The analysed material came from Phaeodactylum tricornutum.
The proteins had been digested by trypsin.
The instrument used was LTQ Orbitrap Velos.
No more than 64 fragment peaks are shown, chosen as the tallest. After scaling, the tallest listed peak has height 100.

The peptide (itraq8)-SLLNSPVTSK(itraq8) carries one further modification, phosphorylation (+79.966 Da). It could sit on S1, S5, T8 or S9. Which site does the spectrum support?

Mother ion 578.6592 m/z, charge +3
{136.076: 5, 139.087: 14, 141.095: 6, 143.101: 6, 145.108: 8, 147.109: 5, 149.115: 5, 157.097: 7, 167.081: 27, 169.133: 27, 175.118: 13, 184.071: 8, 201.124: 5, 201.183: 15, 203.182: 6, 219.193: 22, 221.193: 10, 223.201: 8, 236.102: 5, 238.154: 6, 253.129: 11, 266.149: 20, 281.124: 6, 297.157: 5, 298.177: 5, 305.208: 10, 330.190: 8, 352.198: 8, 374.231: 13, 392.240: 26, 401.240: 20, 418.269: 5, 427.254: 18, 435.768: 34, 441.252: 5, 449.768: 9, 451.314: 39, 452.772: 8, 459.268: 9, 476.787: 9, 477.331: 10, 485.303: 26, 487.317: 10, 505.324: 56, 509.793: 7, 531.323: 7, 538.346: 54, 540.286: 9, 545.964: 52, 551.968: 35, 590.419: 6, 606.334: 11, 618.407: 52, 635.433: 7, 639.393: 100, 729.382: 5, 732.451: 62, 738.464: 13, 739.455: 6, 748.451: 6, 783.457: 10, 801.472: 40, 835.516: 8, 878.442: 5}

On the basis of y3 at 639.393, y4 at 738.464 and y5 at 835.516, the site that fits is S5, not T8. Placement on S5 fits b2 at 505.324, b3 at 618.407 and b4 at 732.451; placement on S1 does not. With the modification on S5 there is a fit to y2 at 538.346, y3 at 639.393 and y4 at 738.464; with it on S9 there is not. The position is S5, as in (itraq8)-SLLNS(ph)PVTSK(itraq8).

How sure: firm
Fragment annotation:
int VT 201.124
cleaved tag 305.208
b1 392.240
y1 451.314
y6-H3PO4^2 452.772
a2 477.331
b2-H2O 487.317
b2 505.324
y7-H3PO4^2 509.793
y2 538.346
a3 590.419
b3 618.407
y3 639.393
b4 732.451
y4 738.464
b5-H3PO4 801.472
y5 835.516